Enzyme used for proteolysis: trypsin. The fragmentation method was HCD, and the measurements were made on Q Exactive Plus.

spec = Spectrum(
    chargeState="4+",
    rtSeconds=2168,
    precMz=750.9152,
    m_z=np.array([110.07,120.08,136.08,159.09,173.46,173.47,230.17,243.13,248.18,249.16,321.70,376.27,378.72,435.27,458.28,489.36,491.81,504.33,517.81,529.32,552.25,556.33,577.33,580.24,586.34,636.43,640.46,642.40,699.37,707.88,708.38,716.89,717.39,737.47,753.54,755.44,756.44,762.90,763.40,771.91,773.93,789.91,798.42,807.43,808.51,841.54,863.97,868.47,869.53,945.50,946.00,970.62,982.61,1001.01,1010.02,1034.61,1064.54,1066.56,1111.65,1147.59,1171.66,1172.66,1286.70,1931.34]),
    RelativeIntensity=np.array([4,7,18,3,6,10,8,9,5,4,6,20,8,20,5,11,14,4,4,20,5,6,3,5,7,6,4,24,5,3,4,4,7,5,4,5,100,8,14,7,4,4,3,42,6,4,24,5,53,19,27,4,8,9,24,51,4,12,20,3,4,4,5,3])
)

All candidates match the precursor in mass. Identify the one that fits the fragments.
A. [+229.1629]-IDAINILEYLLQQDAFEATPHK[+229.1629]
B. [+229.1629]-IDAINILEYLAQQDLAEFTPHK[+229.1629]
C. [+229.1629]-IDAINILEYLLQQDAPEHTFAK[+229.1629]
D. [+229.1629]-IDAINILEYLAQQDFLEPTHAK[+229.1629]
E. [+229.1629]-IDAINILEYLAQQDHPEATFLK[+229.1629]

Option: E; peptide: [+229.1629]-IDAINILEYLAQQDHPEATFLK[+229.1629].

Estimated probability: 99%
Fragment ions: 756.44 b5, 869.53 b6, 1034.61 y7, 807.43 y12 2+, 946.00 y14 2+ M+1, 863.97 y13 2+, 1010.02 y15 2+, 642.40 b4, 1111.65 b8, 529.32 b3, 376.27 y1, 945.50 y14 2+, 136.08 Y immonium, 763.40 y11-NH3 2+, 1066.56 y16 2+, 489.36 y2, 243.13 int(LE), 1001.01 y15-H2O 2+, 982.61 b7, 762.90 y11-H2O 2+, 230.17 whole tag, 120.08 F immonium, 586.34 y8 2+, 771.91 y11 2+, 636.43 y3, 808.51 y5, 737.47 y4, 1286.70 y9, 458.28 b2, 110.07 H immonium, 1172.66 y8 M+1, 517.81 y7 2+, 841.54 a6, 1171.66 y8, 708.38 y10 2+ M+1, 798.42 y12-H2O 2+, 707.88 y10 2+, 577.33 y8-H2O 2+